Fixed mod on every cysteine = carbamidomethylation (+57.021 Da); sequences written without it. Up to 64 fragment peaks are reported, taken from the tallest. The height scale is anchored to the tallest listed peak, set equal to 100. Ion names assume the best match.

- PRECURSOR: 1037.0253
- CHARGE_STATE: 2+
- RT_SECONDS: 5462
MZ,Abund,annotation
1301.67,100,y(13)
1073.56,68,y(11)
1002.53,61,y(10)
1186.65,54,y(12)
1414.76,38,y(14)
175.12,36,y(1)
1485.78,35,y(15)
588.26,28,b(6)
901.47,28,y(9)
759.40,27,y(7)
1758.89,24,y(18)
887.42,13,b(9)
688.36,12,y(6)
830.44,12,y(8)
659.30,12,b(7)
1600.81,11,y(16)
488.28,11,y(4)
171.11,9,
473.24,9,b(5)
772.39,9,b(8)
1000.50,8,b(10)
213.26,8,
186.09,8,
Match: ADKGTDAIDLATAAAAEAIER, high
Precursor mass error: -1.2 ppm; Backbone bonds with an ion: 14 of 20; Residues the ladder does not order: A1-K3, G4-T5, A16-E17, A18-E20

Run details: In terms of species, the sample is from Microbacterium sp. Recorded for this sample: strain: HG3. Digested with trypsin. The experiment used Q Exactive HF as its mass spectrometer.